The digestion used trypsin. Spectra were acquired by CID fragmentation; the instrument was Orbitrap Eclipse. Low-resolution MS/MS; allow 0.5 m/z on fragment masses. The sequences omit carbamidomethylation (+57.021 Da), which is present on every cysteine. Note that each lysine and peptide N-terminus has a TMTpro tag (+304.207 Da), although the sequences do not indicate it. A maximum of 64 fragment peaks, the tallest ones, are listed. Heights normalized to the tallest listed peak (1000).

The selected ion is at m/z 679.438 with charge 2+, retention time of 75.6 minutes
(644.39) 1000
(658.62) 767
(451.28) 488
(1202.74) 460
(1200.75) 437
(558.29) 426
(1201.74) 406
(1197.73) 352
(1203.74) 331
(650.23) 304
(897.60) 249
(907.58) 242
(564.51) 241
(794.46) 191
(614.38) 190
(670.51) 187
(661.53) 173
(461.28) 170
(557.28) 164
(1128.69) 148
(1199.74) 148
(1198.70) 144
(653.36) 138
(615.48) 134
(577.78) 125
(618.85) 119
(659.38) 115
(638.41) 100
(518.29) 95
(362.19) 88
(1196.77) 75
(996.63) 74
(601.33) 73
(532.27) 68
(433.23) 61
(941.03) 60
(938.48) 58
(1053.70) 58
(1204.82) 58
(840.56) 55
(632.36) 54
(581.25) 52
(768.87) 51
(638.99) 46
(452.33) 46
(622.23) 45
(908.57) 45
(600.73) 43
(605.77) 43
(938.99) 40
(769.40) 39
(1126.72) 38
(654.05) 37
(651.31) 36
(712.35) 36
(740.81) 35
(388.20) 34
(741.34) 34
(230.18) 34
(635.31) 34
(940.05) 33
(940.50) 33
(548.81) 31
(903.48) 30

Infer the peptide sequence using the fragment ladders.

The precursor appears at m/z 679.438 with charge 2+; its neutral mass is 1356.861 Da.

Reading from the C-terminal end, the y series starts at water plus a proton (19.018):
y1 451.28: +432.26 = K(+304.21)
y2 564.51: +113.23 = L/I
y4 840.56: +276.05 = tentatively E + F, or E + M(+15.99), or L/I + Y, order unknown
y5 897.60: +57.04 = G
y6 996.63: +99.03 = V
Last y -> MH+ (whole peptide): 361.24 = G with the terminal +304.21

Start at 1.007 (a proton) and follow the b series from the N-terminus:
b1 362.19: +361.18 = G with the terminal +304.21
b2 461.28: +99.09 = V
b3 518.29: +57.01 = G
b5 794.46: +276.17 = tentatively E + F, or E + M(+15.99), or L/I + Y, order unknown
b6 907.58: +113.12 = L/I
Spacing between the final b ion and MH+ minus water: 432.28 = K(+304.21)

Putting the steps together: GVG[276.17]LK. This is not a full sequence. Leu and Ile weigh the same, so both are written L.

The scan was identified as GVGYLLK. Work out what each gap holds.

Gap 276.17 -> YL (276.147)
Total: 1356.863 Da calculated, 1356.861 Da from the precursor.

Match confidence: 0.99
Ions assigned: {"451.28": "y1+", "897.60": "y5+", "907.58": "b6+", "564.51": "y2+", "794.46": "b5+", "670.51": "prec-H2O++", "461.28": "b2+", "653.36": "a4+", "518.29": "b3+", "362.19": "b1+", "996.63": "y6+", "840.56": "y4+", "452.33": "y1+ iso1", "908.57": "b6+ iso1"}